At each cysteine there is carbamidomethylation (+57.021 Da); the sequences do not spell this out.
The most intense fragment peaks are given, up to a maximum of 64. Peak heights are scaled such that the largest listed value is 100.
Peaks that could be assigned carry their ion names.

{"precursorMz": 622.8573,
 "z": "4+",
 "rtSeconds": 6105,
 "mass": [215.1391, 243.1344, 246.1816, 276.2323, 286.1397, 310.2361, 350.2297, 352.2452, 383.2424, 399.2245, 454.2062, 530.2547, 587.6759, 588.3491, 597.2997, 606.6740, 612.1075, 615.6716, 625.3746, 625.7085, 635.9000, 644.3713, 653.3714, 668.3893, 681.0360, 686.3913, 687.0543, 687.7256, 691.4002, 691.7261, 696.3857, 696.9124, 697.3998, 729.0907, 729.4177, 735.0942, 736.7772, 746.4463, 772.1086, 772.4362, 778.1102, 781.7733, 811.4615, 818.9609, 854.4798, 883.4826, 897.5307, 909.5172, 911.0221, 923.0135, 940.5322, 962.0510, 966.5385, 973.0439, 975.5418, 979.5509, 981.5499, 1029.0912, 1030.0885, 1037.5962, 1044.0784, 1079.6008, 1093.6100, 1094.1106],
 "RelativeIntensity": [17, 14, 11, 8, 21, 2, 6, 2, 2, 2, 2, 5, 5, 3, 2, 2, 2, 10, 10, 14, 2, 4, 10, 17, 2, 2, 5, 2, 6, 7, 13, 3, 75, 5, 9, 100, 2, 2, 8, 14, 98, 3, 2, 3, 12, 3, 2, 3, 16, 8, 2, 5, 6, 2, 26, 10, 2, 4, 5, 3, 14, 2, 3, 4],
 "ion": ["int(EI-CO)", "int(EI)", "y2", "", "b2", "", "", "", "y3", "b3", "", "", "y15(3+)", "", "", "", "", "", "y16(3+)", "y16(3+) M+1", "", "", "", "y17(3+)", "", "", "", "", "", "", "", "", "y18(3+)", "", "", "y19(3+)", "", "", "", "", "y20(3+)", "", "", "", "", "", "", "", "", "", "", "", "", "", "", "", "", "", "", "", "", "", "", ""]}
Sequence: (+43.01)-IEISELNRVIQRLQGEIAHVK (fairly high, 90%)
Modifications: carbamylation on the N-terminus
Molecular formula: C108H186N34O33
Precursor error: +3.2 ppm
Backbone bonds with an ion: 8 of 20
Source protein: Keratin, type II cytoskeletal 2 epidermal (KRT2, P35908)
Residues: 394-414
Organism: Homo sapiens

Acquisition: organism=Homo sapiens. Recorded for this sample: strain: U2OS; extract: His10-SUMO-2 conjugate purification (denaturing). Digestion enzyme: trypsin. Which fragmentation method? HCD.